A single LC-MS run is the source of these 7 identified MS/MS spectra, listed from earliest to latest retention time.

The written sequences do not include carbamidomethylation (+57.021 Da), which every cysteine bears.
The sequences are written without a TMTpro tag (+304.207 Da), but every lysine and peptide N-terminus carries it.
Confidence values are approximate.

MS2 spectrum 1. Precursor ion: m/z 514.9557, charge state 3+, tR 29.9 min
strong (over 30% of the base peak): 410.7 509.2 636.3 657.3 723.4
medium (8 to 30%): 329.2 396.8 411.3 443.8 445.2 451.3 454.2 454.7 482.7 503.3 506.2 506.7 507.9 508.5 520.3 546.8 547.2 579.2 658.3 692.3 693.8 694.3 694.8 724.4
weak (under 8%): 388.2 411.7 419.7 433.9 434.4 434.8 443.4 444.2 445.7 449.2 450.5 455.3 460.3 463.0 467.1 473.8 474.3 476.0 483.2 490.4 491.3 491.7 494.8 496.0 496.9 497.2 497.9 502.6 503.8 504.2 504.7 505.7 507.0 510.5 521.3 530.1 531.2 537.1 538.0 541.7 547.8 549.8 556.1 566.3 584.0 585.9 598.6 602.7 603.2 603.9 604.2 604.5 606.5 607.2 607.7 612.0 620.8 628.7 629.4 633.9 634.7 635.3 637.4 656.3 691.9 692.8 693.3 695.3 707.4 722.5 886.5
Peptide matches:
  SQHYSGQK | 0.99
Backbone bonds with an ion: 6 of 7
Observed mass: 1541.845 Da
Stretches of unproven order: S1-Q2
Fragment assignments: 329.2 b3 2+; 410.7 b4 2+; 443.8 y5 2+; 445.2 b5-H2O 2+; 451.3 y1; 454.2 b5 2+; 482.7 b6 2+; 503.3 b2-NH3 or y6-H2O 2+; 509.2 p-H2O 3+; 520.3 b2; 521.3 b2 isotope; 546.8 b7 2+; 579.2 y2; 636.3 y3; 637.4 y3 isotope; 657.3 b3; 658.3 b3 isotope; 723.4 y4; 724.4 y4 isotope; 886.5 y5

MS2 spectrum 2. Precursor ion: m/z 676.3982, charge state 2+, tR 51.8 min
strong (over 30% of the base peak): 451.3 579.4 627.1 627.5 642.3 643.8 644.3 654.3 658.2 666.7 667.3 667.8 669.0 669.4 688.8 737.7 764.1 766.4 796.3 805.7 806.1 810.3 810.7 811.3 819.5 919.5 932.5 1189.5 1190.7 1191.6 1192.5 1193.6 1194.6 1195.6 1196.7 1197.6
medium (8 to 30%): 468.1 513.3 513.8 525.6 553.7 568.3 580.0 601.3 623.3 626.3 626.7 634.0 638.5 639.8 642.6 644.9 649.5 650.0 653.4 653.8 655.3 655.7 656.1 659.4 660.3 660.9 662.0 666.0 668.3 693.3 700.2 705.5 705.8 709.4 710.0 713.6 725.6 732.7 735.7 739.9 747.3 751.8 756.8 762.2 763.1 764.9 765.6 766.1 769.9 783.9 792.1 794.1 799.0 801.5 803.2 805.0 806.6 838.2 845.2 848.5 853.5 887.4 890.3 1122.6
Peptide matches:
  QATLTISSAR | 0.90
Backbone bonds with an ion: 5 of 9
Observed mass: 1350.782 Da
Stretches of unproven order: L4-T5, S7-R10
Fragment assignments: 667.3 p-H2O 2+; 747.3 y7; 801.5 b5-H2O; 819.5 b5; 848.5 y8; 919.5 y9; 932.5 b6

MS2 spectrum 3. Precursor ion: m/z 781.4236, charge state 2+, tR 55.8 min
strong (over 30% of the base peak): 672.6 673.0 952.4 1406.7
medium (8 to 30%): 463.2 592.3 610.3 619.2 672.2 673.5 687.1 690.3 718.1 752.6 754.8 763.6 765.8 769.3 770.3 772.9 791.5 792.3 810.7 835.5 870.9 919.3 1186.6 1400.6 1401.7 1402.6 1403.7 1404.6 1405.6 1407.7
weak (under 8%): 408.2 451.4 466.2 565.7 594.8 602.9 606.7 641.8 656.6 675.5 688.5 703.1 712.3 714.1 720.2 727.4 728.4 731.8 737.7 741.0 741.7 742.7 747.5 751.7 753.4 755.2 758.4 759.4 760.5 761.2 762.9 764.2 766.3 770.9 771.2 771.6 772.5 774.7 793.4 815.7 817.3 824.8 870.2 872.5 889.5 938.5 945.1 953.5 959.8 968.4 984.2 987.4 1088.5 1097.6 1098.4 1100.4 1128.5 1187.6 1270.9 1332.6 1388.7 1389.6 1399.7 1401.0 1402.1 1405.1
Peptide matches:
  ASFPQGPVGGANR | 0.90
Backbone bonds with an ion: 5 of 12
Observed mass: 1560.833 Da
Stretches of unproven order: P4-Q5, G6-V8, G9-R13
Fragment assignments: 463.2 b2; 592.3 b3-H2O; 610.3 b3; 690.3 b4-NH3; 727.4 y8; 728.4 y8 isotope; 817.3 b5-H2O; 835.5 b5; 952.4 y10; 953.5 y10 isotope; 1088.5 b8; 1128.5 b9-NH3; 1186.6 y12; 1187.6 y12 isotope

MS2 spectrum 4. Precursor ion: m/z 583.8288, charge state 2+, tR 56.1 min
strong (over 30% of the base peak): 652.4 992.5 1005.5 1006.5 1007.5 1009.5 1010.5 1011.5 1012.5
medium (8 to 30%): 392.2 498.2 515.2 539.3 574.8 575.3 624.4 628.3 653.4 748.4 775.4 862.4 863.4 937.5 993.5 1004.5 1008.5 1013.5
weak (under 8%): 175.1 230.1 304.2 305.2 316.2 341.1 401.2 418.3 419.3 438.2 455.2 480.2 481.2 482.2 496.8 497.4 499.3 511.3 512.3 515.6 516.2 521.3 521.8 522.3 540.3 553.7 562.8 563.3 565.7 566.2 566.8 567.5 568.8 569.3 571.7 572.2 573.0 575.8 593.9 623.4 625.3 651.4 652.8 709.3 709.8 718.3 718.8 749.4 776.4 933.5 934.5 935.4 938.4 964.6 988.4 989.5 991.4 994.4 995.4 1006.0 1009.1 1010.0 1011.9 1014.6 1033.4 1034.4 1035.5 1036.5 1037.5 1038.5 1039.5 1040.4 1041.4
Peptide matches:
  SFNLPER | 0.90
Backbone bonds with an ion: 6 of 6
Observed mass: 1165.643 Da
Stretches of unproven order: none
Fragment assignments: 175.1 y1; 304.2 y2; 392.2 b1; 401.2 y3; 511.3 a2; 521.3 b2-H2O; 539.3 b2; 540.3 b2 isotope; 574.8 p-H2O 2+; 628.3 y5; 653.4 b3; 748.4 b4-H2O; 775.4 y6; 776.4 y6 isotope; 863.4 b5; 992.5 b6; 993.5 b6 isotope

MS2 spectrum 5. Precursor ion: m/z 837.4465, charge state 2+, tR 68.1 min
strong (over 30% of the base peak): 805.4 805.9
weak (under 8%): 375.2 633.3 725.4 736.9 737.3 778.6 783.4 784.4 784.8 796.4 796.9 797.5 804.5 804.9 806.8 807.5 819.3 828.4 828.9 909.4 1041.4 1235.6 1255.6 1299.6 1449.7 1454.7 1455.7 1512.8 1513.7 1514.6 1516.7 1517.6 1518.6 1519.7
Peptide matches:
  NTLYLQM[Oxidation]DSLR | 0.90
Backbone bonds with an ion: 3 of 10
Observed mass: 1672.878 Da
Stretches of unproven order: N1-Y4, Q6-D8, S9-R11
Fragment assignments: 375.2 y3; 796.4 b4; 828.4 p-H2O 2+; 909.4 b5; 1299.6 b8

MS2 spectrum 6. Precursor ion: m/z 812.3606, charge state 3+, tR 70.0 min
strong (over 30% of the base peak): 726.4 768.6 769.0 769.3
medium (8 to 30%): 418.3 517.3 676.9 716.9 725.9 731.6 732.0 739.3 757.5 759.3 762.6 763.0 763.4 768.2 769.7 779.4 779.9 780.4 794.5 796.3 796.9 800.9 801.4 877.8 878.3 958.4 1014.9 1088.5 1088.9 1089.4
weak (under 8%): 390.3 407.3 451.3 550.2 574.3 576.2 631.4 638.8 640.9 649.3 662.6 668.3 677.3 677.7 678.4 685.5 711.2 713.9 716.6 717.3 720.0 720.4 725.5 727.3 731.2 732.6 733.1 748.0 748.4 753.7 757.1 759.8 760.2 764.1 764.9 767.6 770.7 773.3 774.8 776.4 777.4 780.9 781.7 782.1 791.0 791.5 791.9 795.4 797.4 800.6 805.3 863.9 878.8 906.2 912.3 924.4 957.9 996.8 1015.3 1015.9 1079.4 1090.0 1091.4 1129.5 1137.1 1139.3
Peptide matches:
  TYVHTCCNHNYCNFQL | 0.90
Backbone bonds with an ion: 6 of 15
Observed mass: 2434.060 Da
Stretches of unproven order: T1-H9, C12-N13
Fragment assignments: 407.3 y3; 726.4 b14 3+; 739.3 b9 2+; 768.6 b15 3+; 796.3 b10 2+; 877.8 b11 2+; 958.4 y7; 1014.9 b13 2+; 1088.5 b14 2+

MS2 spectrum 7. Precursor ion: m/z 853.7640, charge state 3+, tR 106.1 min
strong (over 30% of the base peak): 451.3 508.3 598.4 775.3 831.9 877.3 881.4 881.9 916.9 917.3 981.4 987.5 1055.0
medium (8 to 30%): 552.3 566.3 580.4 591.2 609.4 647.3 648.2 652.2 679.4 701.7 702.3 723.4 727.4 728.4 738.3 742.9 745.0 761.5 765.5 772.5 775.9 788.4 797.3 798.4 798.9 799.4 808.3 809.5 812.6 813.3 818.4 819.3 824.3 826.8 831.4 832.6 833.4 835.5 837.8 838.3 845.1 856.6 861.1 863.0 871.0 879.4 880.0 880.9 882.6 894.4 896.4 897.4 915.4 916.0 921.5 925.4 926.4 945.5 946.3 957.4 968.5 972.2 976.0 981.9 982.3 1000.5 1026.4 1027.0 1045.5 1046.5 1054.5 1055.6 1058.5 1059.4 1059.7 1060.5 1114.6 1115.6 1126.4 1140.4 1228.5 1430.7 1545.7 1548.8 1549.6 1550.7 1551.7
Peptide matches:
  CYEEEQCVFLVAEFK | 0.90
Backbone bonds with an ion: 9 of 14
Observed mass: 2558.270 Da
Stretches of unproven order: C1-E5, Q6-C7
Fragment assignments: 451.3 y1; 508.3 b5 2+; 580.4 y2-H2O; 598.4 y2; 652.2 b7 2+; 701.7 b8 2+; 727.4 y3; 728.4 y3 isotope; 775.3 b9 2+; 798.4 y4; 831.9 b10 2+; 881.4 b11 2+; 897.4 y5; 916.9 b12 2+; 981.4 b13 2+; 1055.0 b14 2+

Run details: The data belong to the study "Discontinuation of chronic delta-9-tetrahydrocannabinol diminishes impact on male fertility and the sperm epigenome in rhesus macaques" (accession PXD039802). Organism: Macaca mulatta. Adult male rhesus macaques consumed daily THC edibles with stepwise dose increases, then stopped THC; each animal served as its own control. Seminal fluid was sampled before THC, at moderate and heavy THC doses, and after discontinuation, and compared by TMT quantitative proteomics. Conditions of this sample: run type: fraction series; material: seminal fluid; mixed conditions: pre-THC, moderate THC, heavy THC and post-discontinuation samples plus pooled reference. The peptides come from proteins digested with trypsin. Recorded on Orbitrap Fusion. Expect fragment mass errors of up to 0.5 m/z.